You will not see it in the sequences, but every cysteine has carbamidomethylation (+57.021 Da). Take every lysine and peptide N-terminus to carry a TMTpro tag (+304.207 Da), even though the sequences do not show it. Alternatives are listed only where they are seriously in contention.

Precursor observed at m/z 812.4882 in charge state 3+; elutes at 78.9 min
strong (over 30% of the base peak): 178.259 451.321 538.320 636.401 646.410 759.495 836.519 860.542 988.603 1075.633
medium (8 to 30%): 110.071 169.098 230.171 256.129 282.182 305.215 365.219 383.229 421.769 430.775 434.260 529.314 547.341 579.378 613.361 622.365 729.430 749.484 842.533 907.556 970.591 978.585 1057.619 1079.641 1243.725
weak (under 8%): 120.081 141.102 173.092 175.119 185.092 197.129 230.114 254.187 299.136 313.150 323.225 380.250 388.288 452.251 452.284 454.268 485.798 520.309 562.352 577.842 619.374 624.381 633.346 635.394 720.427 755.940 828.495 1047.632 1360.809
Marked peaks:
451.321	y1 +K
579.378	y2 +Q
636.401	y3 +G
749.484	y4 +L
836.519	y5 +S
907.556	y6 +A
978.585	y7 +A
1079.641	y8 +T
1360.809	y11 +PAI
434.260	b1 +E
547.341	b2 +I
646.410	b3 +V
759.495	b4 +L
860.542	b5 +T
988.603	b6 +Q
1075.633	b7 +S
1243.725	b9 +PA
562.352	y2-NH3
619.374	y3-NH3
842.533	b5-H2O
970.591	b6-H2O
1057.619	b7-H2O
1047.632	a7
141.102	int PA-CO
169.098	int PA
173.092	int TA
185.092	int SP
230.114	int TQ
256.129	int SPA
282.182	int PAI
313.150	int QSP
383.229	int PAIT
454.268	int PAITA
305.215	whole tag
Match: EIVLTQSPAITAASLGQK
P(correct): 0.99
Elemental formula: C96[13C]14H189N23[15N]4O33 | Calculated monoisotopic mass: 2434.4292 Da | Share of listed intensity explained: 70% | Backbone bonds with an ion: 16 of 17 | Order taken from the database: P8-A9

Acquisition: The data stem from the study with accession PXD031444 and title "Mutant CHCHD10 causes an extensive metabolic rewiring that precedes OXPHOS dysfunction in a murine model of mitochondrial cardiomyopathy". The origin of the sample is Mus musculus. Experimental condition: material: heart. Protease for the digest: trypsin. Spectra from Orbitrap Fusion Lumos, fragmentation method HCD.